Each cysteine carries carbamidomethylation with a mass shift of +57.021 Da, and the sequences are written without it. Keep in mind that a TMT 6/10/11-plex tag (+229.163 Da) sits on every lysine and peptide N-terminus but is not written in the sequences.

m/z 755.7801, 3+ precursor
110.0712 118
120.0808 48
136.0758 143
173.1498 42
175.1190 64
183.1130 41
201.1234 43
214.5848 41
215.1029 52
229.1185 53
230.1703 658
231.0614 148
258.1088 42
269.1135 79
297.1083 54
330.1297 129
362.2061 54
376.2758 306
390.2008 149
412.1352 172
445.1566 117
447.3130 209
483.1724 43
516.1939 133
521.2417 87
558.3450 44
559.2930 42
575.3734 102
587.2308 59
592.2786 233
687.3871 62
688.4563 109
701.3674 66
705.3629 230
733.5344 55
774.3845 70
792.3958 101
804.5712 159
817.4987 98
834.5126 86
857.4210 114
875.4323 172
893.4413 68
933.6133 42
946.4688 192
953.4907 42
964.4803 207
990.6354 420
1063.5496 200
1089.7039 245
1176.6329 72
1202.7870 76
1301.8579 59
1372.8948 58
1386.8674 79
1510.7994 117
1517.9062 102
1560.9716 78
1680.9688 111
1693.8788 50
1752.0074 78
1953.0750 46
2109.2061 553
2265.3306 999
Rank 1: CMALSTAVLVGEAKK - high
Chemical formula: C91[13C]12H180N21[15N]3O27S2
Theoretical neutral mass: 2264.3205 Da
Explained intensity: 58%
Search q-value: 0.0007
Protein match: Methylmalonate-semialdehyde/malonate-semialdehyde dehydrogenase [acylating], mitochondrial (ALDH6A1, Q02252)
Protein positions: 317-331
Neutral mass: 2264.318 Da
Assigned peaks:
- parent+, 2265.3306
- intact tag, 230.1703
- y5+, 990.6354
- y1+, 376.2758
- y6+, 1089.7039
- b3+, 592.2786
- b4+, 705.3629
- b7+, 964.4803
- b8+, 1063.5496
- b7-H2O+, 946.4688
- b6-H2O+, 875.4323
- y3+, 804.5712
- b1+, 390.2008
- b5+, 792.3958
- b2+, 521.2417
- y11+, 1560.9716
- y7+, 1202.7870
- b9+, 1176.6329
- b5-H2O+, 774.3845
- b6+, 893.4413
- y8+, 1301.8579
- y9+, 1372.8948
- y2+, 733.5344
- a1+, 362.2061
- int EAK, 558.3450
- y4+, 933.6133
- int GEA, 258.1088

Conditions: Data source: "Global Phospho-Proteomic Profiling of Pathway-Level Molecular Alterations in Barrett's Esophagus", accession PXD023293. Species: Homo sapiens. Experimental condition: material: esophageal biopsy; multiplexed: Barrett's esophagus, paired adjacent normal and non-Barrett's control biopsies. Peptides were produced with trypsin as the protease. Spectrometer: Q Exactive HF-X. Fragment m/z values are singly charged equivalents where a charge could be assigned, and as recorded otherwise.